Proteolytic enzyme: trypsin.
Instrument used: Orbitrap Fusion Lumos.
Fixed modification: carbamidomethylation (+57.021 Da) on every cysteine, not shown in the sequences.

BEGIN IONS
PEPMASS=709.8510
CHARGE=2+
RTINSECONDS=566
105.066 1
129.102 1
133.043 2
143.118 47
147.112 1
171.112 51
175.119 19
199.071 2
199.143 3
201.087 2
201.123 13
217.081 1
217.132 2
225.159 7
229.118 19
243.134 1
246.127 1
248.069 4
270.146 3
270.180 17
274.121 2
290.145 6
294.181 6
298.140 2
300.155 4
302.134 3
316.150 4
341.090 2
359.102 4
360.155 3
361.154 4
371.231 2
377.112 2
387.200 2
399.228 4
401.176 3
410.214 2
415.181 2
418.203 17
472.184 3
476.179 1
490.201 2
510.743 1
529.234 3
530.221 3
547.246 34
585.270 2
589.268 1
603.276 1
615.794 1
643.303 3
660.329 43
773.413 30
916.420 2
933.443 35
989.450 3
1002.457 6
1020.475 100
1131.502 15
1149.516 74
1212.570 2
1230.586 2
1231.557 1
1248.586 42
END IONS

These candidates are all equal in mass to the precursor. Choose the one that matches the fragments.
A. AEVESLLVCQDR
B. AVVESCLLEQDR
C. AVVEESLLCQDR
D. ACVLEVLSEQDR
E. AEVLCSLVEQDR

B (AVVESCLLEQDR).

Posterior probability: 99%
Annotated peaks: 133.043 = immonium C(cam) | 143.118 = a2 | 171.112 = b2 | 175.119 = y1 | 199.071 = internal-ES-H2O | 199.143 = internal-VV | 201.123 = internal-VE-CO | 217.081 = internal-ES | 229.118 = internal-VE | 243.134 = internal-LE | 246.127 = internal-CL-CO | 248.069 = internal-SC | 270.180 = b3 | 274.121 = internal-CL | 290.145 = y2 | 298.140 = internal-VES-H2O | 316.150 = internal-VES | 359.102 = internal-ESC-H2O | 361.154 = internal-SCL | 377.112 = internal-ESC | 401.176 = y3-NH3 | 418.203 = y3 | 476.179 = internal-VESC | 510.743 = y8^2 | 529.234 = y4-H2O | 530.221 = y4-NH3 | 547.246 = y4 | 615.794 = y10-H2O^2 | 643.303 = y5-NH3 | 660.329 = y5 | 773.413 = y6 | 916.420 = y7-NH3 | 933.443 = y7 | 1002.457 = y8-H2O | 1020.475 = y8 | 1131.502 = y9-H2O | 1149.516 = y9 | 1230.586 = y10-H2O | 1231.557 = y10-NH3 | 1248.586 = y10